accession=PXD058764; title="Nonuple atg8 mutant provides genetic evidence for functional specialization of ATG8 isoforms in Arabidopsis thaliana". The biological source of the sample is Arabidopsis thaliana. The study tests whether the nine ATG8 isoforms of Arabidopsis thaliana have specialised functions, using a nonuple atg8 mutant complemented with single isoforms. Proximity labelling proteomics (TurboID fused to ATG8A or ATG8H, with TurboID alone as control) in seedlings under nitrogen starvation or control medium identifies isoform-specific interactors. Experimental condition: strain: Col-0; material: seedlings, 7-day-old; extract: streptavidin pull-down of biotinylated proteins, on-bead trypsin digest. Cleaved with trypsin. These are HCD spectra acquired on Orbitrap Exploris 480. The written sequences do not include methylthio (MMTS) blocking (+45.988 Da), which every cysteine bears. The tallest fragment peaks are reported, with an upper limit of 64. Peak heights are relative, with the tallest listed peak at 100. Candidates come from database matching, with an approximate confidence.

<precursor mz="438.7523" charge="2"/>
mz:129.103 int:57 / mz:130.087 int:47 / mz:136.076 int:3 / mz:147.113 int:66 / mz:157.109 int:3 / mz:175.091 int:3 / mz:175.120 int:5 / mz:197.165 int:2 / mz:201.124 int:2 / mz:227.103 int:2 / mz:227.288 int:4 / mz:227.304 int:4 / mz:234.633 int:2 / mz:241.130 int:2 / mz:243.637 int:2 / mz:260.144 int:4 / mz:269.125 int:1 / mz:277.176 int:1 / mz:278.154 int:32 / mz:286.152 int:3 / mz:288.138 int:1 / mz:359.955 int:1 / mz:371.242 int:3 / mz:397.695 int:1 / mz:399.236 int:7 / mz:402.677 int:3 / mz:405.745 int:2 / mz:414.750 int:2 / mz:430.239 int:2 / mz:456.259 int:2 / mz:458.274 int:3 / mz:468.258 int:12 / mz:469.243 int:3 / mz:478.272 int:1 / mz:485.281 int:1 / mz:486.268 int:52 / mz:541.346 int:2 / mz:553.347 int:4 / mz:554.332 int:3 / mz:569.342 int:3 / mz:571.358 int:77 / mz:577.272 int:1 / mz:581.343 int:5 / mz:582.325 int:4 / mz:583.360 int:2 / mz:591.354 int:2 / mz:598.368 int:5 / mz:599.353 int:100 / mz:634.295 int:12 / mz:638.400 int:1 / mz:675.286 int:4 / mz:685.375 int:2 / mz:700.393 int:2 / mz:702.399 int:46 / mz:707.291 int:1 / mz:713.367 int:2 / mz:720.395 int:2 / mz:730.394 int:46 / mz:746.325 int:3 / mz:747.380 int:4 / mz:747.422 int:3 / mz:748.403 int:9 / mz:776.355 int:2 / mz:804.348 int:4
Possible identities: {"REISIMK": "99%"}
Mods: none; Chemical formula: C37H69N11O11S; Theoretical neutral mass: 875.4899 Da; Matched intensity: 84%; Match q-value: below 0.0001; Measured neutral mass: 875.490 Da; Residues the ladder does not order: none
Ion assignments: 129.103 y1-H2O+, 130.087 y1-NH3+, 147.113 y1+, 201.124 int(IS), 234.633 b4-H2O++, 243.637 b4++, 260.144 y2-H2O+, 269.125 b2-NH3+, 278.154 y2+, 286.152 b2+, 371.242 a3+, 399.236 b3+, 430.239 p-NH3++, 458.274 a4+, 468.258 b4-H2O+, 469.243 b4-NH3+, 478.272 y4+, 486.268 b4+, 571.358 a5+, 581.343 b5-H2O+, 582.325 b5-NH3+, 591.354 y5+, 599.353 b5+, 702.399 a6+, 713.367 b6-NH3+, 720.395 y6+, 730.394 b6+